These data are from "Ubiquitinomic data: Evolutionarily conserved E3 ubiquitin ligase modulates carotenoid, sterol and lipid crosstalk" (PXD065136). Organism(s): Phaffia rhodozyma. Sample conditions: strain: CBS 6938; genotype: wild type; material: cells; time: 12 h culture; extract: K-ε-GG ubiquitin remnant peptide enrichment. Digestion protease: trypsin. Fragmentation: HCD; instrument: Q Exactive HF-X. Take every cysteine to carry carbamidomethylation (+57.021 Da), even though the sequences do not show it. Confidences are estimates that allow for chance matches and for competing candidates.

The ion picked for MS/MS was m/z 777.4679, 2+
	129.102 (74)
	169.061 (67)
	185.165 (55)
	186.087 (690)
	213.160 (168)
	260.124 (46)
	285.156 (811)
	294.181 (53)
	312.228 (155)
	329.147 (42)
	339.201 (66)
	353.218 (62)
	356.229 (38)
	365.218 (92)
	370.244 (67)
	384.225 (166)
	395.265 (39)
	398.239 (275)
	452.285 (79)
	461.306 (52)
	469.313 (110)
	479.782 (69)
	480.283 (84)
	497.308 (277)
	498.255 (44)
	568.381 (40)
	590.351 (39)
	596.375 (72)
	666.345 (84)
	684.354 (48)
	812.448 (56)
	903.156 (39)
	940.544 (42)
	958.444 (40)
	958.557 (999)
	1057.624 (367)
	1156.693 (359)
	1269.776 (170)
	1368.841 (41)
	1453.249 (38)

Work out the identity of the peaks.
461.306 -> y4, 590.351 -> y5 +E, 958.557 -> y9, 479.782 -> y9++, 1057.624 -> y10 +V, 1156.693 -> y11 +V, 1269.776 -> y12 +I, 1368.841 -> y13 +V, 186.087 -> b2 +GQ, 285.156 -> b3 +V, 398.239 -> b4 +I, 497.308 -> b5 +V, 596.375 -> b6 +V, 129.102 -> y1-H2O, 940.544 -> y9-H2O, 169.061 -> b2-NH3, 480.283 -> b5-NH3, 370.244 -> a4, 469.313 -> a5, 568.381 -> a6, 185.165 -> int VI-CO, 213.160 -> int VI, 312.228 -> int VIV, 353.218 -> int VVPG, 498.255 -> int PGTIE

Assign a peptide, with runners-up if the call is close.
1. GQVIVVPGTIESVKK: 0.99